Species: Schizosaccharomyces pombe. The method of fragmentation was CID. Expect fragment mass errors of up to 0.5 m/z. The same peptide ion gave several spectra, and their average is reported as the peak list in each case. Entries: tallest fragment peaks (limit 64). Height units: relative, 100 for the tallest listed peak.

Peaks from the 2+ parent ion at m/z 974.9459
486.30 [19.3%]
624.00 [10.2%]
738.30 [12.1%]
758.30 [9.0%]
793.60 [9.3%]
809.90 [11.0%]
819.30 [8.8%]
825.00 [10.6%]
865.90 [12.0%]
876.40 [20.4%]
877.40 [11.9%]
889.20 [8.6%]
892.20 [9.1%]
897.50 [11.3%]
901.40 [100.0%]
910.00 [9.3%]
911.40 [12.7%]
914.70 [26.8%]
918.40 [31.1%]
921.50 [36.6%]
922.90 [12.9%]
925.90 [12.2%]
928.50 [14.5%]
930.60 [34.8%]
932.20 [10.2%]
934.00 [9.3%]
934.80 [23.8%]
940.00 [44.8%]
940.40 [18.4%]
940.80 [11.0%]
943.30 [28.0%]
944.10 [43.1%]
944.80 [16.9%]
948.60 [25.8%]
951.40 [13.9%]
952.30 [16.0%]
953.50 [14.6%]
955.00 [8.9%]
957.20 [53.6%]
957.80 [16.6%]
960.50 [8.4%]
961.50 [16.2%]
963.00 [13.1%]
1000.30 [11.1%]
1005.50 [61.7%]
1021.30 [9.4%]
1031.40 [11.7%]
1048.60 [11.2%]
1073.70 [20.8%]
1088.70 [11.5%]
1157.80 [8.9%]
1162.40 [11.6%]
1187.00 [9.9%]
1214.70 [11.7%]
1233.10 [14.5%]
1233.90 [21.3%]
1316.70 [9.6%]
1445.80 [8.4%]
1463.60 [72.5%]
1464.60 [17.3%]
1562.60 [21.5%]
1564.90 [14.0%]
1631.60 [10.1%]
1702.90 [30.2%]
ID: DDGVVPM[Oxidation]DVSPAFDGLAVE
Estimated probability: 0.90
PTMs: oxidation on M7
Chemical formula: C84H129N19O32S
Protein match: Phosphomevalonate kinase (erg8, Q9UT88)
Organism: Schizosaccharomyces pombe
Peaks accounted for: y9 at 918.40; y10 +S at 1005.50; y14 at 1463.60; y15 +V at 1562.60; b5 at 486.30; b9 at 944.10; b10 +S at 1031.40; b16 at 1631.60; b17 +A at 1702.90; y14 13C at 1464.60